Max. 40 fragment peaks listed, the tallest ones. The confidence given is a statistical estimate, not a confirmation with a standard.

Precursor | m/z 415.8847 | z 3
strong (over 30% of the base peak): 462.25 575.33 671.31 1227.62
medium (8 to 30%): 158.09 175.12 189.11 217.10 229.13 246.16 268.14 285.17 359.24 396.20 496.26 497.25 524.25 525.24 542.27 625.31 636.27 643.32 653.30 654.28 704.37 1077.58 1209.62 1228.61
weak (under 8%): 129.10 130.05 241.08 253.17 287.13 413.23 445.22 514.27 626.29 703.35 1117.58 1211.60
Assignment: QRQEELCLAR
Probability: 0.99
Modified residues: none | Molecular formula: C50H88N18O17S | Monoisotopic mass: 1244.6296 Da | Mass error: +2.2 ppm | Share of listed intensity explained: 74% | Bond coverage: 9 of 9 | From protein: Retinol-binding protein (RBP4, A0A0D9R1T7) | Stretches of unproven order: none
Ion assignments: {"175.12": "y1", "246.16": "y2", "359.24": "y3", "462.25": "y4", "575.33": "y5", "704.37": "y6", "1117.58": "y9", "285.17": "b2", "413.23": "b3", "542.27": "b4", "671.31": "b5", "158.09": "y1-17", "229.13": "y2-17", "445.22": "y4-17", "268.14": "b2-17", "396.20": "b3-17", "525.24": "b4-17", "653.30": "b5-18", "654.28": "b5-17", "514.27": "a4", "643.32": "a5", "189.11": "int LC-28", "217.10": "int LC"}

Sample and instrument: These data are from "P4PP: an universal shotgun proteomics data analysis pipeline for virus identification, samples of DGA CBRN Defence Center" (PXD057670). Sample conditions: strain: Vero; material: cell culture supernatant; extract: SP3 bead-based trypsin digest. The proteins had been digested by trypsin. The peptides were measured on Q Exactive.